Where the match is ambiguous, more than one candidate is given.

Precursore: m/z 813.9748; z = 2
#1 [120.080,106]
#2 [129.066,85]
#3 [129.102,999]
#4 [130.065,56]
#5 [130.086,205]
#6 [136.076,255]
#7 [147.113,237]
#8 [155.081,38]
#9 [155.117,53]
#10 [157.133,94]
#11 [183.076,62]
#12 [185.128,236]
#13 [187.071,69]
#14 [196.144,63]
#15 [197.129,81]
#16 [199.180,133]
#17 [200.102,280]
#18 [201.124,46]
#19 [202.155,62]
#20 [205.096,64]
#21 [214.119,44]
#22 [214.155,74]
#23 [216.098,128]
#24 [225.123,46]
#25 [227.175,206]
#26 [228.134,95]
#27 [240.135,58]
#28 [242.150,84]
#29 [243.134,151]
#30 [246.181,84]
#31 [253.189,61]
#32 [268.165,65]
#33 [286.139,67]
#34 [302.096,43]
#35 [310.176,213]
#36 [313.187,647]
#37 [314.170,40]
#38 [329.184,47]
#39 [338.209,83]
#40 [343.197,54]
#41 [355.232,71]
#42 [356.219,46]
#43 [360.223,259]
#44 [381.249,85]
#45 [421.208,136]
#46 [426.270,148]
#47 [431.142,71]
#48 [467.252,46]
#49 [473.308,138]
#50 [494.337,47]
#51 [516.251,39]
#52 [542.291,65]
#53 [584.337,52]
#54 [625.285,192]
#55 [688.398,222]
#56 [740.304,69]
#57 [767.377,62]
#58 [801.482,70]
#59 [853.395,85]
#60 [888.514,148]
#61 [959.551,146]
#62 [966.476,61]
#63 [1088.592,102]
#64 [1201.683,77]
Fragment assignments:
- 147.113: y1+ +K
- 246.181: y2+ +V
- 360.223: y3+ +N
- 473.308: y4+ +I
- 688.398: y6+ +SQ
- 801.482: y7+ +I
- 888.514: y8+ +S
- 959.551: y9+ +A
- 1088.592: y10+ +E
- 1201.683: y11+ +L
- 185.128: b2+ +IA
- 313.187: b3+ +Q
- 426.270: b4+ +L
- 129.102: y1-H2O+
- 130.086: y1-NH3+
- 343.197: y3-NH3+
- 584.337: y5-NH3+
- 157.133: a2+
- 314.170: internal-LEA
- 329.184: internal-ISQ
- 338.209: internal-LLE-H2O
- 355.232: internal-QLL
- 356.219: internal-LLE
Call: IAQLLEASISQINVK, probability 99%
Elemental formula: C72H127N19O23; Monoisotopic mass: 1625.9352 Da; Intensity explained: 53%; Backbone bonds with an ion: 12 of 14; From protein: 2-C-methyl-D-erythritol 2,4-cyclodiphosphate synthase (ispF, A0A0B6AHS0); Protein's organism: Priestia megaterium; Neutral mass: 1625.935 Da

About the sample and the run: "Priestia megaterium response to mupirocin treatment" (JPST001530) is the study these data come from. Source organism: Priestia megaterium NBRC 15308 = ATCC 14581. Proteins were proteolysed with trypsin. What were the spectra measured on? Q Exactive.